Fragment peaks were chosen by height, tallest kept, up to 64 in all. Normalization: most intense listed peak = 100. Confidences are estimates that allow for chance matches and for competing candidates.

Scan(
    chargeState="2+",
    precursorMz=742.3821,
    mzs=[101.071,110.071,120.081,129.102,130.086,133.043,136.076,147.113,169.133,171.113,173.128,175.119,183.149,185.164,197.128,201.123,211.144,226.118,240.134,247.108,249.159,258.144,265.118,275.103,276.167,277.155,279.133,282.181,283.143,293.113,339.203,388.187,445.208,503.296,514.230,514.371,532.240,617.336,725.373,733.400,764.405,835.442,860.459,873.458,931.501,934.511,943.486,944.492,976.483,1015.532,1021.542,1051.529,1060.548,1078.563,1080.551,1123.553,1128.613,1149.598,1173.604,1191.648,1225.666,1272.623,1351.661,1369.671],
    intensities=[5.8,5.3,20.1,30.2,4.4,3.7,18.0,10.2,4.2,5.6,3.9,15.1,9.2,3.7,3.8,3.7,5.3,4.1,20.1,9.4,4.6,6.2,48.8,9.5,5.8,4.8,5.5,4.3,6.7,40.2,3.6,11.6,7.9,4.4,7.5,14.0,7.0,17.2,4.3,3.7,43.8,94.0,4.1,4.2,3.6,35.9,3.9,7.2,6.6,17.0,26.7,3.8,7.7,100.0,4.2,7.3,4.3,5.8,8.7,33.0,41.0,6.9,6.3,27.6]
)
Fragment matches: [(1078.563, "y10"), (835.442, "y7"), (265.118, "a2"), (764.405, "y6"), (293.113, "b2"), (934.511, "y8"), (1191.648, "y11"), (1021.542, "y9"), (120.081, "imm F"), (240.134, "LGS-H2O internal"), (136.076, "imm Y"), (617.336, "y5"), (175.119, "y1"), (388.187, "b3-H2O"), (275.103, "b2-H2O"), (445.208, "b4-H2O"), (1060.548, "y10-H2O"), (532.240, "b5-H2O"), (258.144, "LGS internal"), (276.167, "y2"), (171.113, "LG internal"), (277.155, "YL internal"), (249.159, "YL-CO internal"), (503.296, "y4")]
Assignment: EYLGSVAFNNITR (very high)
Mods: none
Elemental formula: C66H102N18O21
Calculated monoisotopic mass: 1482.7467 Da
Bond coverage: 10 of 12
Observed mass: 1482.750 Da

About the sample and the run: The biological material was derived from Nicotiana benthamiana. Protein cleavage by trypsin. Note that fragments of known charge are reported as if singly charged.